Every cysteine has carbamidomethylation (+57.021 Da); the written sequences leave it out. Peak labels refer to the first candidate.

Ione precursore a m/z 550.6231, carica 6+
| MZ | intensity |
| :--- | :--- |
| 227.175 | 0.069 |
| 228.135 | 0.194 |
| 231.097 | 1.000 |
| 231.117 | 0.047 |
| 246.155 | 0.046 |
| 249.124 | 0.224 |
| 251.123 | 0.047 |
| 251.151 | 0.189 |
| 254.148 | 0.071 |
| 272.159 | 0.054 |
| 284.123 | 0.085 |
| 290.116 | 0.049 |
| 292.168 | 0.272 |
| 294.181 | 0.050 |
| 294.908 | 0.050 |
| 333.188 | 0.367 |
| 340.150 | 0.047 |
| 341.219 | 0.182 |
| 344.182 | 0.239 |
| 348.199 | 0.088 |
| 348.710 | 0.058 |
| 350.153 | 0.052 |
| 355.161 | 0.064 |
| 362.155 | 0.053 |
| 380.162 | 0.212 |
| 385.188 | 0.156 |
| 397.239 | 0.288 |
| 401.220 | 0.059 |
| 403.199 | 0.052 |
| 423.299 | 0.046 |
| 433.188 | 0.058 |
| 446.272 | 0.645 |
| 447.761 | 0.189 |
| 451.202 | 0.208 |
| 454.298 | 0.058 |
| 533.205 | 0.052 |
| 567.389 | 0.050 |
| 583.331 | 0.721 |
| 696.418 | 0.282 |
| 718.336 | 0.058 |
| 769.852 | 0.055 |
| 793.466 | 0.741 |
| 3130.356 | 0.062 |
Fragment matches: 246.155 [y2 +AR]; 333.188 [y3 +S]; 446.272 [y4 +I]; 583.331 [y5 +H]; 292.168 [y5(2+)]; 696.418 [y6 +L]; 348.710 [y6(2+)]; 793.466 [y7 +P]; 397.239 [y7(2+)]; 447.761 [y8(2+) +T]; 231.097 [b2 +TE]; 344.182 [b3 +I]; 227.175 [internal LL]; 228.135 [internal VQ]; 251.151 [internal LH]; 254.148 [internal ISA-H2O]; 272.159 [internal ISA]; 284.123 [internal PDA]; 341.219 [internal IVQ]; 355.161 [internal PDAA]; 454.298 [internal IVQL]
Peptide matches:
  TEIVQLLLQHMAHPDAATTNGYTPLHISAR, 0.90
Theoretical neutral mass: 3297.6928 Da

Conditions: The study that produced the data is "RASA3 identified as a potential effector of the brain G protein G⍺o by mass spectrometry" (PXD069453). Species sampled: Mus musculus. Sample conditions: material: whole brain lysate immunoprecipitate; treatment: control IgG IP; extract: gel plug in-gel tryptic digest. Digestion: trypsin. Mass spectrometer: Q Exactive Plus.